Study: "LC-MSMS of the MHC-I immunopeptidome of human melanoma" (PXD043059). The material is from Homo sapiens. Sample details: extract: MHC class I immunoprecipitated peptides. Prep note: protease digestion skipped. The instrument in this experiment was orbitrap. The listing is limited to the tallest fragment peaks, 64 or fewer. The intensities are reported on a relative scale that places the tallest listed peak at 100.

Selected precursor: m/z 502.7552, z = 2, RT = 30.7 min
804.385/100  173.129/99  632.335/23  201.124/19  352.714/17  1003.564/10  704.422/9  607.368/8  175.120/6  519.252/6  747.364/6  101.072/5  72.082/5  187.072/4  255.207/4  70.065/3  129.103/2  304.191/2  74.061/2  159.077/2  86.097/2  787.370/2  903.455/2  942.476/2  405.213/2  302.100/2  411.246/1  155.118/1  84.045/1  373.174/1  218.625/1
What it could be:
1. TVGDINTER, 99%
Modifications: none | Chemical formula: C40H69N13O17 | Monoisotopic mass: 1003.4934 Da | Precursor mass error: +2.4 ppm | Bonds covered: 7 of 8 | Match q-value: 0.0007
Marked peaks: [(72.082, "imm V"), (74.061, "a1"), (84.045, "imm E-H2O"), (86.097, "imm L/I"), (173.129, "a2"), (175.120, "y1"), (201.124, "b2"), (373.174, "b4"), (405.213, "y3"), (519.252, "y4"), (632.335, "y5"), (747.364, "y6"), (804.385, "y7"), (903.455, "y8")]
Another precursor seems to contribute: GEDPPVHVR/2 at m/z 503.26, with b2 187.072, b3 302.100, y3 411.246, y5 607.368, y6 704.422